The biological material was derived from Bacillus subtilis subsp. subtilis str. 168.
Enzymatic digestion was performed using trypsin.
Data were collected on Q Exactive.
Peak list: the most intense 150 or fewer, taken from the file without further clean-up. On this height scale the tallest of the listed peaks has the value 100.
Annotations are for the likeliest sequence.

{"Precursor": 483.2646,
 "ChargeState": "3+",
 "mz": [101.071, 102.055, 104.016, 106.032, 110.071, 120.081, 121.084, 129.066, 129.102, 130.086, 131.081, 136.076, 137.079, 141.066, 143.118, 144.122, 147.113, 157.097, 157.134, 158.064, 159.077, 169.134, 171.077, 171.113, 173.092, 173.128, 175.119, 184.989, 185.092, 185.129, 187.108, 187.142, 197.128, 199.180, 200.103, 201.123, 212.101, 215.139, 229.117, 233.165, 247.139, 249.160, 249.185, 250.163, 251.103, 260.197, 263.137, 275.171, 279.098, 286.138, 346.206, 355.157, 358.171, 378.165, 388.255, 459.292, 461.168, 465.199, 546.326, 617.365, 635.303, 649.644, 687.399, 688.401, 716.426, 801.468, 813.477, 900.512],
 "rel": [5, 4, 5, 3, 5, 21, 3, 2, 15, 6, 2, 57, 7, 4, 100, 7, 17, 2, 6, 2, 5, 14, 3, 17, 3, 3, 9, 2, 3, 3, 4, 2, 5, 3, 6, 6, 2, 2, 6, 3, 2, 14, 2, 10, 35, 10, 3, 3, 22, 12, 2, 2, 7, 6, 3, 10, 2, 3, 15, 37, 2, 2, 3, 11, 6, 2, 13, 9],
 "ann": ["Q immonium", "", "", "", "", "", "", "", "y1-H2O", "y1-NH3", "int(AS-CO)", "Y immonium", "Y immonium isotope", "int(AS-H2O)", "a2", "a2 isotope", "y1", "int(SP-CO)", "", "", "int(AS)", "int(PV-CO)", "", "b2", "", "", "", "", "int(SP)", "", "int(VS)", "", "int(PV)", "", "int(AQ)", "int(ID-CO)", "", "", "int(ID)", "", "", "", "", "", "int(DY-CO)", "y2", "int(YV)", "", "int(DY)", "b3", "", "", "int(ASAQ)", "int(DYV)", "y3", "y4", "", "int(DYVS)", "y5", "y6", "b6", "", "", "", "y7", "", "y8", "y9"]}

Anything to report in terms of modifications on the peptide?
None to report.

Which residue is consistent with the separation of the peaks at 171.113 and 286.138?
A residue mass of 115.027, that of aspartate (D), matches the observed gap of 115.025.

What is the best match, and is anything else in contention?
GIDYVSPVASAQIK
Confidence: 99%
Close rivals: none in contention

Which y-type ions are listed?
y1, y2, y3, y4, y5, y6, y7, y8 and y9.

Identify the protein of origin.
3-phosphoshikimate 1-carboxyvinyltransferase (aroA, P20691), residues 155 to 168.

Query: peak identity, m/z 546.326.
The peak at m/z 546.326 is the ion y5, which here means the last 5 residues (SAQIK), charge 1+.

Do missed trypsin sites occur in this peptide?
No missed cleavages.